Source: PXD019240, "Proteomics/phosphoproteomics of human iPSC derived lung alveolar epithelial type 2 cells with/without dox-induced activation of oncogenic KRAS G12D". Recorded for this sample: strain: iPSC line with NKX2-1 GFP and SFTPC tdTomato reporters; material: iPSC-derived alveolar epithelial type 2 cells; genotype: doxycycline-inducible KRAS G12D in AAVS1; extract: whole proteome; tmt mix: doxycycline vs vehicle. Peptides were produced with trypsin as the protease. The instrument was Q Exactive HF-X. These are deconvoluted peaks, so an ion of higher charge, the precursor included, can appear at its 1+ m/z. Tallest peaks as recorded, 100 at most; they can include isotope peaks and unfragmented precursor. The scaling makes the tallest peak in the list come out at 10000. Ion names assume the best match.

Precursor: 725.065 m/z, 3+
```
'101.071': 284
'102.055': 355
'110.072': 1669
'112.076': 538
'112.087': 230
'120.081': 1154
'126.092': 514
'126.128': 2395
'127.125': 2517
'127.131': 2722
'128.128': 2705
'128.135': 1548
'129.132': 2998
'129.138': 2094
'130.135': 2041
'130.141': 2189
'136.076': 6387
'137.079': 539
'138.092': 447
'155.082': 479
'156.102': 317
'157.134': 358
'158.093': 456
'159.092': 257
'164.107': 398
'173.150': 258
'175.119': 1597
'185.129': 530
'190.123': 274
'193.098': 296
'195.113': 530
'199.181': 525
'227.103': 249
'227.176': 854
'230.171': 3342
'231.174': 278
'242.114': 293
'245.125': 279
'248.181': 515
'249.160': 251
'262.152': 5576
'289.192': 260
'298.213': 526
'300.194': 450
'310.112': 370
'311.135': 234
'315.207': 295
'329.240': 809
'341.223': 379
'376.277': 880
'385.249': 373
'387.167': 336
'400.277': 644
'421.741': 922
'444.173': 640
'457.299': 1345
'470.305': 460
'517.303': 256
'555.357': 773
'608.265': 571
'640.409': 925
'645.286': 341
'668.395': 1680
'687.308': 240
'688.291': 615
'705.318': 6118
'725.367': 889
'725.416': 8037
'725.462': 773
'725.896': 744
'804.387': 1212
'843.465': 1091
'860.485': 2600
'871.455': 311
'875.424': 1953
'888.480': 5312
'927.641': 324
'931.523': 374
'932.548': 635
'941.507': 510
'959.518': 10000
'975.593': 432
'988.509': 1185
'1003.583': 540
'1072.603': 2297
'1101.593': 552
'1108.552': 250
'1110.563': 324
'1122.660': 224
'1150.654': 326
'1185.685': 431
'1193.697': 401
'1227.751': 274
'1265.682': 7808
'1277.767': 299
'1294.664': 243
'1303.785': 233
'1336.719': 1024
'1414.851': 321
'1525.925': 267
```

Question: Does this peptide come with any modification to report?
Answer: Yes, the peptide bears a TMT 6/10/11-plex tag on the N-terminus.

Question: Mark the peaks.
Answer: 175.12 (y1), 262.15 (y2), 608.27 (y6), 705.32 (y7), 804.39 (y8), 875.42 (y9), 988.51 (y10), 1101.59 (y11), 329.24 (b1), 400.28 (b2), 457.30 (b3), 668.40 (b5), 888.48 (b7), 959.52 (b8), 1072.60 (b9), 1185.69 (b10), 158.09 (y1-NH3), 245.13 (y2-NH3), 687.31 (y7-H2O), 688.29 (y7-NH3), 871.46 (b7-NH3), 941.51 (b8-H2O), 860.49 (a7), 931.52 (a8), 155.08 (int. GP), 157.13 (int. AI-CO), 185.13 (int. AI), 199.18 (int. IL-CO), 227.18 (int. IL), 242.11 (int. PGS), 298.21 (int. AIL), 444.17 (int. PGSSD), 112.09 (R-NH3 immonium), 136.08 (Y immonium), 230.17 (whole tag), 126.13 (reporter ion), 127.13 (reporter ion), 127.13 (reporter ion), 128.13 (reporter ion), 128.14 (reporter ion), 129.13 (reporter ion), 129.14 (reporter ion), 130.14 (reporter ion), 130.14 (reporter ion), 137.08 (Y immonium 13C), 231.17 (whole tag 13C)

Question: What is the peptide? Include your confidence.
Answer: [TMT6plex]-VAGPNGYAILLAVPGSSDSR [0.99]